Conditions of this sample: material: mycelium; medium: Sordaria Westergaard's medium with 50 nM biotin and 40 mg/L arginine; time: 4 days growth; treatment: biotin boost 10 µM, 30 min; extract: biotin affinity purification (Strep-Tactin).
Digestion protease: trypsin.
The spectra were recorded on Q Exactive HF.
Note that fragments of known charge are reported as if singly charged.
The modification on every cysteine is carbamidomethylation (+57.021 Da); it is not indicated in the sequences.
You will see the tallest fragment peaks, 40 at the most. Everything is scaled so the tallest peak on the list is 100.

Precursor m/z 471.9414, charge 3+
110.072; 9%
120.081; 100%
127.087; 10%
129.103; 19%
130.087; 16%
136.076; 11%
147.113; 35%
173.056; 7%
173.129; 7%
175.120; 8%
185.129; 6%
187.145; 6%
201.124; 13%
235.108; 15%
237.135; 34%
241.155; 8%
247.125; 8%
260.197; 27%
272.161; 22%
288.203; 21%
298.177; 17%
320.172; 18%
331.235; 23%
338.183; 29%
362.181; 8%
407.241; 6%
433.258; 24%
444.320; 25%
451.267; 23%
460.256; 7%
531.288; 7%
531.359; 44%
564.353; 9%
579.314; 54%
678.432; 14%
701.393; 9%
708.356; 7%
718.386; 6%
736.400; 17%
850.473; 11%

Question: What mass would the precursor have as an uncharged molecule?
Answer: 1412.802 Da. Working: subtract the proton mass 1.00728 from the m/z, then multiply by 3.

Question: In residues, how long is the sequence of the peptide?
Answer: 13 amino acid residues.

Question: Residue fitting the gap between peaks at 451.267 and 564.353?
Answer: They sit 113.086 apart, and that matches leucine or isoleucine (L/I) (residue mass 113.084).

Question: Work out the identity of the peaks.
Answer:
y1 147.113
y2 260.197
y3 331.235
y4 444.320
y8 850.473
b2 237.135
b3 338.183
b4 451.267
b5 564.353
b7 736.400
y1-H2O 129.103
y1-NH3 130.087
b3-H2O 320.172
b4-H2O 433.258
b7-H2O 718.386
internal GD 173.056
internal SL-CO 173.129
internal LA 185.129
internal SL 201.124
internal FS 235.108
internal SLA 272.161
imm. H 110.072
imm. F 120.081

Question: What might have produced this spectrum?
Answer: VHTLLGDFSLALK, confident

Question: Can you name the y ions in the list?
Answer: y1, y2, y3, y4 and y8.

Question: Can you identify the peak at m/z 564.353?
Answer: The ion at m/z 564.353 is b5, corresponding to the first 5 residues (VHTLL), charge 1+.

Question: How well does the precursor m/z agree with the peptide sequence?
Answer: The m/z calculates to 471.9415, so the error is -0.3 ppm.